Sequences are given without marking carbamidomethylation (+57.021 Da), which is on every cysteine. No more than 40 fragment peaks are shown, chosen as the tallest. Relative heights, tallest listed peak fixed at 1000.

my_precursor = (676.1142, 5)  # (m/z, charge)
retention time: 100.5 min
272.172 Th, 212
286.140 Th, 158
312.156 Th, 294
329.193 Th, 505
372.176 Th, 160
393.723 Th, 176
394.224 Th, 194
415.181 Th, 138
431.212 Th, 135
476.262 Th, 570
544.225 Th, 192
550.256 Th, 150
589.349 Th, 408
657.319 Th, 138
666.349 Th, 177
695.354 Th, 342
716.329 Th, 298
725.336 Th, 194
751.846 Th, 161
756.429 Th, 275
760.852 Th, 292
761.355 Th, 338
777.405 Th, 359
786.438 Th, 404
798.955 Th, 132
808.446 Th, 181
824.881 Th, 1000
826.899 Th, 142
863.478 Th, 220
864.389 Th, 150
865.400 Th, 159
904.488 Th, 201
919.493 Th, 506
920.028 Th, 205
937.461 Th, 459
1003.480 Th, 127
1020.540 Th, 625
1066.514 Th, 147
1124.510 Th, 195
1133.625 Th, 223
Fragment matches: 329.193 (y3 +PGR), 476.262 (y4 +F), 589.349 (y5 +I), 777.405 (y7 +GM), 864.389 (y14++), 725.336 (b13++), 760.852 (b14++ +A), 824.881 (b15++ +Q), 550.256 (b15+++), 1003.480 (b18++ +PFL), 716.329 (b13-H2O++), 751.846 (b14-H2O++), 761.355 (b14++ isotope)
Candidate sequences:
* SHFQNHRPGEATSAQPFLCCLCGMIFPGR selected as M+1, probability 0.90
Cleavages seen: 8 of 28
Source protein: Zinc finger protein 646 (ZNF646, O15015)
Residues: 865-893
Taxon: Homo sapiens
Precursor neutral mass: 3375.535 Da (M+1 peak)

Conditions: Source species: Homo sapiens. The sample: strain: U2OS; treatment: untreated; time: 0 h; extract: His10-SUMO-2 conjugate purification (denaturing). Enzyme used for proteolysis: trypsin. The technique used to fragment the peptides was HCD.